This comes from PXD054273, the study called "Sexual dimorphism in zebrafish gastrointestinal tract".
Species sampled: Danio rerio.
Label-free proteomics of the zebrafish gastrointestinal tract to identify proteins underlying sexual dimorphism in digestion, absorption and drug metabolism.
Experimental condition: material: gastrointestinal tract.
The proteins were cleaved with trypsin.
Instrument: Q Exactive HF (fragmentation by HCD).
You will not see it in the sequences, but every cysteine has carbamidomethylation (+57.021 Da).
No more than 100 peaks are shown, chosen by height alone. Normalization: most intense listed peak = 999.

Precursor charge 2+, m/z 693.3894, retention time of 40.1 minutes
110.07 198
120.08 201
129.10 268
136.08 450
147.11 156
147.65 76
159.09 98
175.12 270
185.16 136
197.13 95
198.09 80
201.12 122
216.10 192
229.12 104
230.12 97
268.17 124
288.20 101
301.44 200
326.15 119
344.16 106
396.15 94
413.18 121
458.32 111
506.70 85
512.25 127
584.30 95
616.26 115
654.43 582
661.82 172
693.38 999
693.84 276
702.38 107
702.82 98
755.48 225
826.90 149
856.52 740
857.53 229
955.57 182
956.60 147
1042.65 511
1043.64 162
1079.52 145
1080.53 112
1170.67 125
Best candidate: NTQSVTTPVGIIR
Certainty: almost certain
Chemical formula: C59H104N18O20; Calculated mass: 1384.7674 Da; Error: -2.3 ppm; Explained intensity: 44%; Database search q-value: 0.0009; From protein: Myeloid-associated differentiation marker homolog-like (zgc:77748, Q6P5K9); Location: 5-17; Species: Danio rerio; Observed mass: 1384.764 Da; Peptide ends: one end was not made by the enzyme; Order not fixed by the main ion series: N1-T2, S4-V5, P8-V9, G10-I11
Fragment assignments: 175.12 [y(1)]; 197.13 [int PV]; 198.09 [b(2)-H2O]; 201.12 [int VT]; 216.10 [b(2)]; 230.12 [int TQ]; 288.20 [y(2)]; 326.15 [b(3)-H2O]; 344.16 [b(3)]; 413.18 [b(4)-H2O]; 458.32 [y(4)]; 512.25 [b(5)-H2O]; 654.43 [y(6)]; 755.48 [y(7)]; 856.52 [y(8)]; 857.53 [y(8) 13C]; 1042.65 [y(10)]; 1170.67 [y(11)]